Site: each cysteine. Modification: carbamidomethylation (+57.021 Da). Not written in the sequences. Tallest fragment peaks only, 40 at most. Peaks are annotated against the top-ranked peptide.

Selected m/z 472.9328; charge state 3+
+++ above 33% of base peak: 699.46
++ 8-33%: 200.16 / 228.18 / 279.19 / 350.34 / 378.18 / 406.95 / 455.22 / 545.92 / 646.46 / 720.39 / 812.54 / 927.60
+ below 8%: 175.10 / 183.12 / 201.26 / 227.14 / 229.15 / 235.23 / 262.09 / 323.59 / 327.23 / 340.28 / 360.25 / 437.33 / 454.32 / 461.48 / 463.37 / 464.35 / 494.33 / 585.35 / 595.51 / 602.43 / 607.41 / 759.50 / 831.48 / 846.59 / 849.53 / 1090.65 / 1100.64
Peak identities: 175.10: y1; 360.25: y3; 602.43: y5; 699.46: y6; 350.34: y6^2+; 812.54: y7; 406.95: y7^2+; 927.60: y8; 1090.65: y9; 545.92: y9^2+; 595.51: y10^2+; 228.18: b2; 327.23: b3; 585.35: y5-17; 200.16: a2; 455.22: y8-18^2+ or y4-18
Shortlist:
1. NLVYDIPEIGKR [0.99]
Monoisotopic mass: 1415.7773 Da
Error: -0.5 ppm
Matched intensity: 66%
Bonds covered: 8 of 11
Neutral mass: 1415.777 Da

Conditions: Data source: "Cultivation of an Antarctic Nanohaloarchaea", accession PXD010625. The study cultivates the Antarctic nanohaloarchaeon Candidatus Nanohaloarchaeum antarcticus and shows it depends on the haloarchaeal host Halorubrum lacusprofundi. Proteomics of an enrichment co-culture rich in the nanohaloarchaeon assessed its metabolic pathways and the very large SPEARE protein. Protein from one culture was separated by gel electrophoresis into molecular-weight slices, and each slice was analysed. Experimental condition: run type: fraction series; organism: Candidatus Nanohaloarchaeum antarcticus with Halorubrum lacusprofundi (enrichment co-culture); material: cells (whole cell protein extract); extract: SDS-PAGE gel slice, in-gel trypsin digest; fraction: gel slice 175-315 kDa. The protease here was trypsin. Source instrument: Orbitrap Fusion Lumos. The fragment scans are low resolution (about ±0.5 m/z).